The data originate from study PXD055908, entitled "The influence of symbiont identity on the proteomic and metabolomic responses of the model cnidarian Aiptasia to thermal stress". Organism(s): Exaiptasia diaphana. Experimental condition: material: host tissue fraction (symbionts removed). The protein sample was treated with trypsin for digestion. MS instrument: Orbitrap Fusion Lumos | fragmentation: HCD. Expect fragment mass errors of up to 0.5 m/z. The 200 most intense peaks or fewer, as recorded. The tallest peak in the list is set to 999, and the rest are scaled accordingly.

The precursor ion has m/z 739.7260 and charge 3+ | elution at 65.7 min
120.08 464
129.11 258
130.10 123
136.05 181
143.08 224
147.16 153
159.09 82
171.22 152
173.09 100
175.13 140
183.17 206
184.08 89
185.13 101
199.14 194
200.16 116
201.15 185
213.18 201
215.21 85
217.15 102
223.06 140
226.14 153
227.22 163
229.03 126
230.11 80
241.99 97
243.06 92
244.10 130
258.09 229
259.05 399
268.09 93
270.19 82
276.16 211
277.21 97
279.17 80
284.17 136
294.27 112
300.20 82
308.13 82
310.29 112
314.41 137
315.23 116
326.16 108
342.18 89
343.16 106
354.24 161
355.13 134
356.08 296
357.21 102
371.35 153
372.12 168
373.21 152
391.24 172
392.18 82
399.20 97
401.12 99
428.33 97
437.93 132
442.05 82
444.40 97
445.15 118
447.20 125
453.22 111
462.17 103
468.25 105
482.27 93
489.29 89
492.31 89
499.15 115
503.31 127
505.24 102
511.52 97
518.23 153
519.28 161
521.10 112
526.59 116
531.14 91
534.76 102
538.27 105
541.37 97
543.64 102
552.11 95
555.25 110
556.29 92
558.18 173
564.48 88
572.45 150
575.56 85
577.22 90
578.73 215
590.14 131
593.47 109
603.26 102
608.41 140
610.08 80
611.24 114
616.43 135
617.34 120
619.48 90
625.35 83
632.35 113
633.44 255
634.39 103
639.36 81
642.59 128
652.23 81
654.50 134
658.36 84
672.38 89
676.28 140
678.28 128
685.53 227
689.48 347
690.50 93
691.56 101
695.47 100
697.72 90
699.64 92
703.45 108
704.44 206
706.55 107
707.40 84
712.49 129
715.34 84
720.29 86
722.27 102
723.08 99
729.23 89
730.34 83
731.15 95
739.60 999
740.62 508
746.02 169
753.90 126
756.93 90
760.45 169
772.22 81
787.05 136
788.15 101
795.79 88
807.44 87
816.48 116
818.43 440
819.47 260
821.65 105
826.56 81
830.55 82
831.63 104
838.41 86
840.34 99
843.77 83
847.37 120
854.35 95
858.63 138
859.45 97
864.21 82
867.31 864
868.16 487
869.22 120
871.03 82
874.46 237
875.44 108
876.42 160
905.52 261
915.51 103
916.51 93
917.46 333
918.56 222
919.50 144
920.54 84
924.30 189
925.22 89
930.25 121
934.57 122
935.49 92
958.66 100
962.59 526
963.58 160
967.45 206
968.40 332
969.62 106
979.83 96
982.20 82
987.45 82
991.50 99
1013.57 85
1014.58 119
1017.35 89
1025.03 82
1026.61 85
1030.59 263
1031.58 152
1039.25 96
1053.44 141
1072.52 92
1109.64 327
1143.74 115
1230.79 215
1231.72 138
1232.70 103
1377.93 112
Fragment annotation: y1 147.16; y2 276.16; y3 391.24; y4 519.28; y5 632.35; y7 818.43; y8 917.46; y9 1030.59; y10 1143.74; y11 1230.79; y13^2 753.90; y15^2 867.31; b2 171.22; b3 284.17; b8 840.34; b9 987.45; b18-18^2 962.59; a2 143.08; y6 or y12^2 689.48; immonium F 120.08; y7 iso1 819.47; y8 iso1 918.56; y9 iso1 1031.58; y11 iso1 1231.72
Best match: LGISNPEEFSLLVEGIKDEK [confident, 99%]
Mods: none
Molecular formula: C99H161N23O34
Precursor error: -0.7 ppm
Bond coverage: 15 of 19
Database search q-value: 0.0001
Source protein: Talin (A0A913YQ65)
Species: Exaiptasia diaphana